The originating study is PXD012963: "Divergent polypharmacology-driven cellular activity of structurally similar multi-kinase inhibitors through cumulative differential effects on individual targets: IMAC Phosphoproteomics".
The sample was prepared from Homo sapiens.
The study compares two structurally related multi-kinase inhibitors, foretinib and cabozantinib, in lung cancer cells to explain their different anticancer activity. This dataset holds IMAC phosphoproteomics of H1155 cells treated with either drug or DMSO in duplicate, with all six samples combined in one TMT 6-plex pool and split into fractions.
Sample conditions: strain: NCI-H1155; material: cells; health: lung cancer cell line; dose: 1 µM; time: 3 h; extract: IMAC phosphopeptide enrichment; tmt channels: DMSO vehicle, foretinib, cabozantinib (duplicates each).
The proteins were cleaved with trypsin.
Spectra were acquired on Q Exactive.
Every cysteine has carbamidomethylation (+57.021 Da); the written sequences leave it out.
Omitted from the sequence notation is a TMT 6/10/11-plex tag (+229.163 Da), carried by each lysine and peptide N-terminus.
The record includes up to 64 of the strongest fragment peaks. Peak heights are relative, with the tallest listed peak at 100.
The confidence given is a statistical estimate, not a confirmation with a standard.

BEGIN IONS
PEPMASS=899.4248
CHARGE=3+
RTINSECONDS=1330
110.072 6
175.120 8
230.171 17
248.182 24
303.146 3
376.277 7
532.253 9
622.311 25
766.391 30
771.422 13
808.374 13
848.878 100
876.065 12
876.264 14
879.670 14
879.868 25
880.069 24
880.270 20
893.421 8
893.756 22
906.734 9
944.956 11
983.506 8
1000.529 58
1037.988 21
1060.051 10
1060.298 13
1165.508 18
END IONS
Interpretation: RQEEIDYRPDGGAGDADFHYR (confidence 90%)
Monoisotopic mass: 2695.2578 Da | Mass error: -1.9 ppm | Matched intensity: 66% | Bond coverage: 5 of 20 | Protein match: Chloride channel CLIC-like protein 1 (CLCC1, Q96S66) | Neutral mass: 2695.253 Da | Order taken from the database: R1-D6, Y7-D10, G11-D15, A16-D17, F18-Y20
Marked peaks:
* 175.120 = y1
* 622.311 = y4
* 808.374 = y6
* 1165.508 = y11
* 848.878 = y15(2+)
* 1000.529 = b6
* 766.391 = b10(2+)
* 944.956 = b15(2+)
* 1037.988 = b17(2+)
* 303.146 = y4-17(2+)
* 983.506 = b6-17
* 893.421 = prec-18(3+)
* 893.756 = prec-17(3+)
* 532.253 = DYRP internal
* 110.072 = Imm-H
* 230.171 = intact tag